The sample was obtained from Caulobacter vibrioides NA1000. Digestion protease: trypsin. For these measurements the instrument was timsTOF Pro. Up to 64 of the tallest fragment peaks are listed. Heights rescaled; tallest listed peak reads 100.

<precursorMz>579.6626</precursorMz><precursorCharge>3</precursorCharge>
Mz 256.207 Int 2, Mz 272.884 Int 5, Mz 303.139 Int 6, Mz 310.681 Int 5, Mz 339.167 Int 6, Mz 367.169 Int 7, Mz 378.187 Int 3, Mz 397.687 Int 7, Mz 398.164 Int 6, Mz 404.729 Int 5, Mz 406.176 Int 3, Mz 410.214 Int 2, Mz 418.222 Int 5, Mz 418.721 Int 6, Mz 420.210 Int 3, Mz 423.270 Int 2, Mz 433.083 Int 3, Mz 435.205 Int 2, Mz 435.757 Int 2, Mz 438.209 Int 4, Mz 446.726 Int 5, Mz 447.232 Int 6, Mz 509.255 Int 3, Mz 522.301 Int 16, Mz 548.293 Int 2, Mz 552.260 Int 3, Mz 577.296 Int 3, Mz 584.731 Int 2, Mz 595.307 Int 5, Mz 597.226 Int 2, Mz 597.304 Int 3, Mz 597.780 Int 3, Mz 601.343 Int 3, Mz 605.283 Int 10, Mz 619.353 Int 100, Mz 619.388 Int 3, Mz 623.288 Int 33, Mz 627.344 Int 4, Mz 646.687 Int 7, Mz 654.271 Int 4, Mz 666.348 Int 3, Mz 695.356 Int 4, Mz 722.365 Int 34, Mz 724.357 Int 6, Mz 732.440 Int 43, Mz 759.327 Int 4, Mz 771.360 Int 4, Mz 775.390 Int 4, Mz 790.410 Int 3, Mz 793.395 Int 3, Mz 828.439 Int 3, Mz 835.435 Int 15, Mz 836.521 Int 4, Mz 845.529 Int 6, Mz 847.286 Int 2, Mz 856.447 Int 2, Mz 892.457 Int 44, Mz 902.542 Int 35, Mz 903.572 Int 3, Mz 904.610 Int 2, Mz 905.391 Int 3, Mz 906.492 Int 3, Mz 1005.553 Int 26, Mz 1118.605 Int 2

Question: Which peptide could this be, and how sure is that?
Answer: GAHTAGGAVLGIIPSFLR
Est. probability: 99%

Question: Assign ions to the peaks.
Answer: [(619.353, "y5"), (892.457, "b11"), (732.440, "y6"), (902.542, "y8"), (722.365, "b9"), (623.288, "b8"), (1005.553, "b12"), (522.301, "y4"), (835.435, "b10"), (605.283, "b8-H2O"), (367.169, "b4"), (845.529, "y7"), (303.139, "b8-H2O 2+"), (418.222, "b10 2+"), (438.209, "b5"), (552.260, "b7"), (601.343, "y5-H2O"), (410.214, "a5"), (423.270, "y7 2+")]